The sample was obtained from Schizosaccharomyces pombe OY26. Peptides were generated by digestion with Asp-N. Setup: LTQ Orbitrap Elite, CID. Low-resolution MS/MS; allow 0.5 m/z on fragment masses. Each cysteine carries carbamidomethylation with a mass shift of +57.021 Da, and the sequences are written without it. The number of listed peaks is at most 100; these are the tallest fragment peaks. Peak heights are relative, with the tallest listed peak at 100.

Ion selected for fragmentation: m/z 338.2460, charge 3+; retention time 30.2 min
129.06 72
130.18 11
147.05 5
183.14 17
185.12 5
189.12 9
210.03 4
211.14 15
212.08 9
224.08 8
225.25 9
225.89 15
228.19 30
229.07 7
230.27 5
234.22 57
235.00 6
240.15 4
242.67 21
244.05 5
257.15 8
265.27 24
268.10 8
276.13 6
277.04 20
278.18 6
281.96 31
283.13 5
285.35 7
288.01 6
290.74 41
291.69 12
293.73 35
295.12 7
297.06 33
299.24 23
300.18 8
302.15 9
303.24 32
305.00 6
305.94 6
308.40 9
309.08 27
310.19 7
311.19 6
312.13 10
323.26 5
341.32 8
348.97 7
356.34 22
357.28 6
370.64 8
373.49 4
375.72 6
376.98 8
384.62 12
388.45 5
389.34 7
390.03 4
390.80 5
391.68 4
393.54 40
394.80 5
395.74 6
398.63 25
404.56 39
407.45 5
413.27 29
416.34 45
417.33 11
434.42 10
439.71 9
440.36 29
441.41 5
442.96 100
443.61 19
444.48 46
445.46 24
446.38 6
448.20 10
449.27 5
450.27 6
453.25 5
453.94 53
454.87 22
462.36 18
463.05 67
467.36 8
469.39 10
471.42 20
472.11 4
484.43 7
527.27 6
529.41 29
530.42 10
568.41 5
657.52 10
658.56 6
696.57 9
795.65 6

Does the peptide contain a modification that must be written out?
No reportable modification.

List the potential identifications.
KVKKLVKVA, probability 99%

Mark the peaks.
189.12,y2
211.14,b2-NH3
228.19,b2
242.67,b4++
265.27,y5++
299.24,b5++ or y3-H2O
356.34,b3
357.28,b3 13C
393.54,y7++
416.34,y4
417.33,y4 13C
442.96,y8++
462.36,b8++
484.43,b4
529.41,y5
530.42,y5 13C
657.52,y6
696.57,b6

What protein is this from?
Heat shock protein homolog pss1 (pss1, O59838), residues 532 to 540.

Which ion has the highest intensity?
m/z 442.96 is labelled y8++, which refers to the last 8 residues (VKKLVKVA), charge 2+.

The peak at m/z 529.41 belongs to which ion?
The signal at m/z 529.41 is annotated y5: the last 5 residues (LVKVA), charge 1+.